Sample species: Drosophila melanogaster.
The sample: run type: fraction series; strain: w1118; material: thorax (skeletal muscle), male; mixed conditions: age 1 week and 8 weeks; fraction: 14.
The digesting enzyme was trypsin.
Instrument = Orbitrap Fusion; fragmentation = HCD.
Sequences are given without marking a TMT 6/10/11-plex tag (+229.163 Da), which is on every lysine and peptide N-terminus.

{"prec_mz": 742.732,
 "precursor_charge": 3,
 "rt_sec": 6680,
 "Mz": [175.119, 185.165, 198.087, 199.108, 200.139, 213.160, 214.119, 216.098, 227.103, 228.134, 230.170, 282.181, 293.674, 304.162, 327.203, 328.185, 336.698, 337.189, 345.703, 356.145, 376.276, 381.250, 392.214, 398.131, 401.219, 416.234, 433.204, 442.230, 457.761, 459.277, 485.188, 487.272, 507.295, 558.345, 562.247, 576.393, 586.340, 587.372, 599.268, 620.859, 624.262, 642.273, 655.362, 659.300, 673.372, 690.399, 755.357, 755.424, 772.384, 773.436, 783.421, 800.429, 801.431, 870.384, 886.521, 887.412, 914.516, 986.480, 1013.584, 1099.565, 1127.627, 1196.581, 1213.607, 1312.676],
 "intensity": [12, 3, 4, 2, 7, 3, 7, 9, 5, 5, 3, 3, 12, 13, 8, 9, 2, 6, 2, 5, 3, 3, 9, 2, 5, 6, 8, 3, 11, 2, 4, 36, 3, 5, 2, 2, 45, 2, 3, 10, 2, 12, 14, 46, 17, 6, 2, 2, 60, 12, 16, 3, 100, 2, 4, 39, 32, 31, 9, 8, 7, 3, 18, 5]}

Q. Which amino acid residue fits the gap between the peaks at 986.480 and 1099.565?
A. The two peaks differ by 113.085; this matches leucine or isoleucine (L/I), residue mass 113.084.

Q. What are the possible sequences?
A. GEAVSQIVNLVDIPEEER
Match confidence: confident, 99%

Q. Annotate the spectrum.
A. 175.119 is y1, 304.162 is y2, 433.204 is y3, 562.247 is y4, 659.300 is y5, 772.384 is y6, 887.412 is y7, 986.480 is y8, 1099.565 is y9, 1213.607 is y10, 1312.676 is y11, 416.234 is b2, 487.272 is b3, 586.340 is b4, 673.372 is b5, 801.431 is b6, 914.516 is b7, 1013.584 is b8, 1127.627 is b9, 642.273 is y5-NH3, 755.357 is y6-NH3, 870.384 is y7-NH3, 1196.581 is y10-NH3, 655.362 is b5-H2O, 783.421 is b6-H2O, 459.277 is a3, 558.345 is a4, 773.436 is a6, 886.521 is a7, 185.165 is internal-IV-CO, 198.087 is internal-SQ-H2O, 199.108 is internal-PE-CO, 200.139 is internal-NL-CO, 213.160 is internal-IV, 214.119 is internal-VN, 216.098 is internal-SQ, 227.103 is internal-PE, 228.134 is internal-NL, 327.203 is internal-IVN, 328.185 is internal-LVD, 356.145 is internal-PEE, 442.230 is internal-NLVD, 485.188 is internal-PEEE, 230.170 is intact tag

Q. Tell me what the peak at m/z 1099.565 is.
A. m/z 1099.565 represents y9, namely the last 9 residues (LVDIPEEER), charge 1+.